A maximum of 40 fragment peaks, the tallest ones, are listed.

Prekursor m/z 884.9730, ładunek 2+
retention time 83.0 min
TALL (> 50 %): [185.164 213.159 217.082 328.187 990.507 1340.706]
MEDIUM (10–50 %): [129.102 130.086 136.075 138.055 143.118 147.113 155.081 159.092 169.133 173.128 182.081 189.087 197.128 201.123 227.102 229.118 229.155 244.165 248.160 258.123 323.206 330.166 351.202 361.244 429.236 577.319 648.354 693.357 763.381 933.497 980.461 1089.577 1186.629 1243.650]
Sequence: VLDTPGPVGGLDATDITK, probability 0.99
Modifications: none; Formula: C77H129N19O28; Monoisotopic mass: 1767.9254 Da; Mass error: +3.4 ppm; Explained intensity: 77%; Bond coverage: 13 of 17; Taxon: Danio rerio; Stretches of unproven order: V1-L2, G9-L11, T14-D15
Marked peaks: 129.102: y1-H2O+, 130.086: y1-NH3+, 147.113: y1+, 155.081: internal PG, 169.133: internal PV-CO, 185.164: a2+, 189.087: internal DT-CO, 197.128: internal PV, 201.123: internal LD-CO, 213.159: b2+, 217.082: internal DT, 229.118: internal LD, 248.160: y2+, 328.187: b3+, 330.166: internal LDT, 351.202: internal PGPV, 361.244: y3+, 429.236: b4+, 577.319: y5+, 648.354: y6+, 763.381: y7+, 990.507: y10+, 1089.577: y11+, 1186.629: y12+, 1243.650: y13+, 1340.706: y14+

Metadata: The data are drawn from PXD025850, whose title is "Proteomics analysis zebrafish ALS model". The material is from Danio rerio. Experimental condition: material: whole larvae; time: 6 days post fertilization. Proteins were digested with trypsin. Mass spectrometer: Q Exactive.